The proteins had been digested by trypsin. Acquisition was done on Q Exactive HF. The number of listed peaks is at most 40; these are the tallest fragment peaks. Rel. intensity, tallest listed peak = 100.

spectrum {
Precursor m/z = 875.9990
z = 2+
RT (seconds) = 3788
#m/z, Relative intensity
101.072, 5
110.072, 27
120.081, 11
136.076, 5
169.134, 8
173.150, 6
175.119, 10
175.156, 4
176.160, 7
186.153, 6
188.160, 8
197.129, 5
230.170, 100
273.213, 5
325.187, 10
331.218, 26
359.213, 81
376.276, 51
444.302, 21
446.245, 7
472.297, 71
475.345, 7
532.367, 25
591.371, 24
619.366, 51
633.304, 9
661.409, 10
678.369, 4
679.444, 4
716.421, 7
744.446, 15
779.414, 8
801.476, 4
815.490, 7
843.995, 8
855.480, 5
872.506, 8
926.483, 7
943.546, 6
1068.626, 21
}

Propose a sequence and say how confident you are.
(+229.16)-ELFPVQM(+15.99)EGVK(+229.16)
Confidence: 0.99

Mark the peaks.
376.28 y1 +K(+229.16)
475.35 y2 +V
532.37 y3 +G
661.41 y4 +E
359.21 b1 +(+229.16)-E
472.30 b2 +L
619.37 b3 +F
716.42 b4 +P
815.49 b5 +V
943.55 b6 +Q
744.45 y5-CH4SO
872.51 y6-CH4SO
1068.63 y8-CH4SO
331.22 a1
444.30 a2
591.37 a3
844.00 prec-CH4SO^2
169.13 internal-PV-CO
197.13 internal-PV
325.19 internal-PVQ
101.07 imm Q
120.08 imm F
230.17 tag ion

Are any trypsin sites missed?
No, none.

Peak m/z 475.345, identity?
Peak at m/z 475.345, assigned y2: the last 2 residues (VK), charge 1+.

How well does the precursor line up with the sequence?
+5.3 ppm, based on a calculated m/z of 875.9943.